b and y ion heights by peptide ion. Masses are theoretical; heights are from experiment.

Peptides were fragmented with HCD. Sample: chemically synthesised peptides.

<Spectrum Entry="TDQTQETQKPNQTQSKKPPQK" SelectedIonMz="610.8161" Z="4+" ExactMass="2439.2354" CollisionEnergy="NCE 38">
<mz_array>147.113 217.082 275.171 345.140 372.224 406.753 446.188 460.925 469.277 470.782 503.623 521.306 579.275 579.992 585.336 597.372 623.006 642.357 665.692 690.883 699.375 703.289 754.931 780.403 812.499 818.960 869.484 934.005 940.557 998.035 1041.605 1169.664 1380.759</mz_array>
<intensity_array>92 378 33 140 161 26 42 34 999 17 16 51 12 66 21 163 52 63 45 695 123 16 186 31 175 58 181 138 75 44 94 20 127</intensity_array>
<ann>"y1" "b2" "y2" "b3" "y3" "y7^2" "b4" "y12^3" "y4" "y8^2" "y13^3" "y9^2" "b10^2" "y15^3" "y10^2" "y5" "y16^3" "y11^2" "y17^3" "y12^2" "y18^3" "b6" "y13^2" "y20^3" "y7" "y14^2" "y15^2" "y16^2" "y8" "y17^2" "y9" "y10" "y12"</ann>
</Spectrum>

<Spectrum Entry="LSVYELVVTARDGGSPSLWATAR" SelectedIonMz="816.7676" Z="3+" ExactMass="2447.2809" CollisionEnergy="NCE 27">
<mz_array>175.119 201.123 300.192 451.248 592.298 604.320 687.350 702.380 705.382 722.868 773.392 774.407 804.436 822.926 822.933 872.460 901.489 929.003 993.524 1075.055 1124.590 1168.106</mz_array>
<intensity_array>196 539 128 146 107 125 104 135 126 170 551 186 351 738 738 683 230 693 584 999 551 309</intensity_array>
<ann>"y1" "b2" "b3" "y8^2" "b5" "y5" "y13^2" "b13^2" "b6" "y14^2" "y15^2" "b15^2" "y7" "y16^2" "b16^2" "y17^2" "y8" "y18^2" "y19^2" "y20^2" "y21^2" "y22^2"</ann>
</Spectrum>

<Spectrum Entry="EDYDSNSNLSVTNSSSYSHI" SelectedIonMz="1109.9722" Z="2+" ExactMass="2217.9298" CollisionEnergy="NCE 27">
<mz_array>245.077 269.161 356.193 519.256 523.167 606.288 610.199 693.320 780.352 811.274 894.395 925.317 995.443 1038.401 1094.511 1181.543 1294.627 1408.670 1495.702 1609.745 1696.777 1811.804</mz_array>
<intensity_array>57 101 100 76 58 107 57 161 193 79 286 71 976 181 441 999 337 246 219 111 108 93</intensity_array>
<ann>"b2" "y2" "y3" "y4" "b4" "y5" "b5" "y6" "y7" "b7" "y8" "b8" "y9" "b9" "y10" "y11" "y12" "y13" "y14" "y15" "y16" "y17"</ann>
</Spectrum>